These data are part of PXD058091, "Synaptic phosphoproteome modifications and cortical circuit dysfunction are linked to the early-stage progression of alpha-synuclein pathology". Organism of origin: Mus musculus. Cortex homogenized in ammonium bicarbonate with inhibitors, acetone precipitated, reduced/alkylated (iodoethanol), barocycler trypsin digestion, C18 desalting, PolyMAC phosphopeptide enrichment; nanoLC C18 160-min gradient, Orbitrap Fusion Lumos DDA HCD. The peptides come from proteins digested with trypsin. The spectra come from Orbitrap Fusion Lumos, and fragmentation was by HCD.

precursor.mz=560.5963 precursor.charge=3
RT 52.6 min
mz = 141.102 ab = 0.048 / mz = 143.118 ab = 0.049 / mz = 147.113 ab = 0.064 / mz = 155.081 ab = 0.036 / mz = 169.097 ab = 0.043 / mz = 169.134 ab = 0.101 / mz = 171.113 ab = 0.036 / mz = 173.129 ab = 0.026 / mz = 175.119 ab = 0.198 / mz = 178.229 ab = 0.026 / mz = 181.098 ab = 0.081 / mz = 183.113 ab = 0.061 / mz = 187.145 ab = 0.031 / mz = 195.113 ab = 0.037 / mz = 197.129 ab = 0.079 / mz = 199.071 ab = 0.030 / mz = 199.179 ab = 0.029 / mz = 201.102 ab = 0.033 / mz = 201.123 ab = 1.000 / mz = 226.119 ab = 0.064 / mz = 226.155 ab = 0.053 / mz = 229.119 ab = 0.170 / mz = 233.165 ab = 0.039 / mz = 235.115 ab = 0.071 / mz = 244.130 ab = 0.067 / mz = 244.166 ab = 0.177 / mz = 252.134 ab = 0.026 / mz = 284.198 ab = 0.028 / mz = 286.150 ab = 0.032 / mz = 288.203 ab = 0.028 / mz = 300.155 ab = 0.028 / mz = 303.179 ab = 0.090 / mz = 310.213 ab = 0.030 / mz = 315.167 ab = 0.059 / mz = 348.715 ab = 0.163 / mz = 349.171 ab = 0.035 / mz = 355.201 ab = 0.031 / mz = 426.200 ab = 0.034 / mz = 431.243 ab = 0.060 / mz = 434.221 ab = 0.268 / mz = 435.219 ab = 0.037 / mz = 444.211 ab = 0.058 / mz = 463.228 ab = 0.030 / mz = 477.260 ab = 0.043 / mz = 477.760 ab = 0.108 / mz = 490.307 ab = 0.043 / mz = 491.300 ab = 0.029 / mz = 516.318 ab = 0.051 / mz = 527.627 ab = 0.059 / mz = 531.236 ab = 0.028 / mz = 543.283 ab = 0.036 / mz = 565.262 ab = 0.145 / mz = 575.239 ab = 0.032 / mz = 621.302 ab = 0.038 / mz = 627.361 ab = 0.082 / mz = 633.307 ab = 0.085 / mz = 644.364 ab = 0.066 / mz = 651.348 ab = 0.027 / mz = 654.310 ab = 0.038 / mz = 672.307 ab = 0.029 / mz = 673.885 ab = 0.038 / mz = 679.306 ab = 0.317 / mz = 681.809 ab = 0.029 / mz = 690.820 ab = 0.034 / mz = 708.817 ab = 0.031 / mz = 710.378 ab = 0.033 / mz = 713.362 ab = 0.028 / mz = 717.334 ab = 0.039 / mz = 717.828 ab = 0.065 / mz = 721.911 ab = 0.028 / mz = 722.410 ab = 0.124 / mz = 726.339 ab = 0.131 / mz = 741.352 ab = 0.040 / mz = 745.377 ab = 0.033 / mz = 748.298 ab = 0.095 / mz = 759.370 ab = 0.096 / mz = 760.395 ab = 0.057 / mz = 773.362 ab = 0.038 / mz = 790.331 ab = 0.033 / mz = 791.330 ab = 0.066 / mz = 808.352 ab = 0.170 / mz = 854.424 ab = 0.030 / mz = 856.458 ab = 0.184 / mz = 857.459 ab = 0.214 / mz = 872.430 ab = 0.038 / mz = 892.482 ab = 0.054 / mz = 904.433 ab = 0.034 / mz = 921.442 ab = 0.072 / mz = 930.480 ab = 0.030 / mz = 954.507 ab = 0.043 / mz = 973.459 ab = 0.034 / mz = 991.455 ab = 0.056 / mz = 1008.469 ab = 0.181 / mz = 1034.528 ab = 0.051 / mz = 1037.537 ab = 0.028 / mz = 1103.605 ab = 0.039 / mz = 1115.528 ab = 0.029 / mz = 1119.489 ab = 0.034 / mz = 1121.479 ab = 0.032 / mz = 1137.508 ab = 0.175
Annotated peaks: 175.12 is y1 +R, 303.18 is y2 +Q, 434.22 is y3 +M, 565.26 is y4 +M, 679.31 is y5 +N, 808.35 is y6 +E, 921.44 is y7 +L, 1008.47 is y8 +S, 1137.51 is y9 +E, 633.31 is y10++ +K, 690.82 is y11++ +D, 726.34 is y12++ +A, 229.12 is b2 +DL, 300.16 is b3 +A, 543.28 is b5 +DK, 872.43 is b8 +ESL, 1115.53 is b10 +EN, 286.15 is y2-NH3, 790.33 is y6-H2O, 791.33 is y6-NH3, 1119.49 is y9-H2O, 681.81 is y11-H2O++, 717.33 is y12-H2O++, 717.83 is y12-NH3++, 654.31 is b6-H2O, 741.35 is b7-H2O, 854.42 is b8-H2O, 201.12 is a2, 244.13 is internal-DK, 315.17 is internal-ADK, 444.21 is internal-ADKE
What it could be:
#1 DLADKESLENMMQR (prob. 99%)
Formula: C67H114N20O26S2
Precursor mass error: +1.0 ppm
Matched intensity: 50%
Backbone bonds with an ion: 12 of 13
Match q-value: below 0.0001
Source protein: Citron Rho-interacting kinase (Cit, P49025)
Taxon: Mus musculus
Neutral mass: 1678.767 Da
Order taken from the database: D1-L2